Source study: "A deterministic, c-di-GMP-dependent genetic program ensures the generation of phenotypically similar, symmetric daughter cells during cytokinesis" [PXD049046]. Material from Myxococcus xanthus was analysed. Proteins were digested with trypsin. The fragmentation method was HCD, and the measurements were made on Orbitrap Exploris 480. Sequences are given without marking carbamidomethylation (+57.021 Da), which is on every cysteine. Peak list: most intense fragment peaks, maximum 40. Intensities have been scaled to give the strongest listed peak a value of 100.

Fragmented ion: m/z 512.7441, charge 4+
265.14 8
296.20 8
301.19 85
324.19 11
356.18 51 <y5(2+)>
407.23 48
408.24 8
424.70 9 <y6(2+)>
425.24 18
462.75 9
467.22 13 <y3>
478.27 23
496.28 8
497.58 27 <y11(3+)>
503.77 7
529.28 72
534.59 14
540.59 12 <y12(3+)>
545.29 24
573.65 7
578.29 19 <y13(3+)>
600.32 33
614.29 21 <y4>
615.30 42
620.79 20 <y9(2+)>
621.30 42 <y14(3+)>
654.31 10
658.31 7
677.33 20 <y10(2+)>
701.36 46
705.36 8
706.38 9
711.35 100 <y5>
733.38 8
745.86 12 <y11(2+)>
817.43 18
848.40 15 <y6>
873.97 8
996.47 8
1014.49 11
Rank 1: GEELEHLTYQHPFYER
Confidence: 0.99
Runners-up: n/a
Molecular formula: C93H130N24O29
Calculated mass: 2046.9436 Da
Share of listed intensity explained: 39%
Bond coverage: 10 of 15
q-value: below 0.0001
From protein: Isoleucine--tRNA ligase (ileS, A0AAE6FV03)
Residues: 326-341
Species: Myxococcus xanthus